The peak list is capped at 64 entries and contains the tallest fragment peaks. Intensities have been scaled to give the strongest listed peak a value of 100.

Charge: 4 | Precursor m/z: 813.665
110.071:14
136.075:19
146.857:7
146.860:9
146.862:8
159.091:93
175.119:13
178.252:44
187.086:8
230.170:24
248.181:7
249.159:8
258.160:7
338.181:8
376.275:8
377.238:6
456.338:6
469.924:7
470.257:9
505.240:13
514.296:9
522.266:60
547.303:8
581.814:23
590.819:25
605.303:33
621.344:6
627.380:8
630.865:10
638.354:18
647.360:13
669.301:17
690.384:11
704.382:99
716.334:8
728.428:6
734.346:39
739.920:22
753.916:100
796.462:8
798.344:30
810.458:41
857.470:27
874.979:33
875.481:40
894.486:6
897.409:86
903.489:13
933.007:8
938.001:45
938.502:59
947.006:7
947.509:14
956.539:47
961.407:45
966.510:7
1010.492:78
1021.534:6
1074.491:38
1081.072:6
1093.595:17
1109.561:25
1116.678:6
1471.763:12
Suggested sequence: [TMT6plex]-FHLTEVHSLNVLEGSWVLYEM[Oxidation]PSYR
Conf.: secure
Other candidates: nothing close
Elemental formula: C147[13C]4H224N35[15N]O42S | Calculated mass: 3250.6324 Da | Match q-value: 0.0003 | Protein's organism: Bos taurus | Precursor neutral mass: 3250.631 Da | Residues whose order the peaks leave open: W16-V17, P22-S23
Peak identities:
175.119	y1
338.181	y2
522.266	y4
669.301	y5
798.344	y6
961.407	y7
1074.491	y8
377.238	b1
514.296	b2
627.380	b3
728.428	b4
857.470	b5
956.539	b6
1093.595	b7
547.303	b7++
590.819	b8++
647.360	b9++
704.382	b10++
469.924	b10+++
753.916	b11++
810.458	b12++
874.979	b13++
903.489	b14++
947.006	b15++
505.240	y4-NH3
605.303	y5-CH4SO
734.346	y6-CH4SO
897.409	y7-CH4SO
1010.492	y8-CH4SO
1109.561	y9-CH4SO
581.814	b8-H2O++
638.354	b9-H2O++
894.486	b14-H2O++
938.001	b15-H2O++
1081.072	b17-NH3++
110.071	imm H
136.075	imm Y
159.091	imm W
230.170	cleaved tag
470.257	b10+++ iso1
875.481	b13++ iso1
938.502	b15-H2O++ iso1
947.509	b15++ iso1

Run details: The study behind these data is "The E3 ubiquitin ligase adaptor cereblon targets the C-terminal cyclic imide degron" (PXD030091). Species in the dataset: Homo sapiens and Bos taurus. The study maps C-terminal cyclic imide post-translational modifications in proteins and tests whether the E3 ligase adaptor cereblon recognises them as degrons. Proteomes of tissues (red blood cells, bovine lens) and human cell lines were profiled by TMT-labelled quantitative proteomics to see how cereblon regulates these modifications globally. Sample conditions: material: eye lens; extract: tryptic peptides, high-pH reversed-phase fraction; fraction: 4. The proteins had been digested by trypsin. MS/MS on Orbitrap Fusion Lumos, fragmentation by HCD.